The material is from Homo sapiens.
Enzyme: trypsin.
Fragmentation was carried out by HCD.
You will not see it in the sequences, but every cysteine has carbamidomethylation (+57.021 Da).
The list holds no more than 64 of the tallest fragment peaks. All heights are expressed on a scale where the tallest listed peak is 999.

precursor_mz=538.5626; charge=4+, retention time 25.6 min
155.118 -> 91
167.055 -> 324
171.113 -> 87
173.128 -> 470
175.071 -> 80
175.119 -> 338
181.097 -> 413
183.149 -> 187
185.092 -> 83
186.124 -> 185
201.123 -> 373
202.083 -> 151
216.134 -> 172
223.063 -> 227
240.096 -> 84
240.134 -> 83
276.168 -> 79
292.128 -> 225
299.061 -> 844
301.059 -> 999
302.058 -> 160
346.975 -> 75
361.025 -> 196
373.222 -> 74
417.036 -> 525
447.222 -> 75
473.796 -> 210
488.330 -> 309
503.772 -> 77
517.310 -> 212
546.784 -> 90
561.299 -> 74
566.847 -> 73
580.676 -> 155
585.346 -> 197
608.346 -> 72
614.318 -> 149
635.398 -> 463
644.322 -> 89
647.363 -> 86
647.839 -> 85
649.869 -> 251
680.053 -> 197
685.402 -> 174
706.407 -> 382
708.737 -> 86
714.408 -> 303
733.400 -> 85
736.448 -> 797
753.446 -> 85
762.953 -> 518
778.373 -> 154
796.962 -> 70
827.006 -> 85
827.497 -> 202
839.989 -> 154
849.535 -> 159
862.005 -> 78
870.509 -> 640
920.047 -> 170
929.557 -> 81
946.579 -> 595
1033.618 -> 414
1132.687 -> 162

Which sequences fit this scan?
ISSGKSSPFKVSPLTFGRKK
Probability: 0.99

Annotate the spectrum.
488.330 → y(4)
635.398 → y(5) +F
736.448 → y(6) +T
849.535 → y(7) +L
946.579 → y(8) +P
473.796 → y(8)^2+
1033.618 → y(9) +S
517.310 → y(9)^2+
1132.687 → y(10) +V
566.847 → y(10)^2+
839.989 → y(15)^2+
680.053 → y(19)^3+
201.123 → b(2) +IS
929.557 → y(8)-NH3
173.128 → a(2)
373.222 → int. PFK

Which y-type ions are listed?
y4, y5, y6, y7, y8, y9, y10, y15 and y19.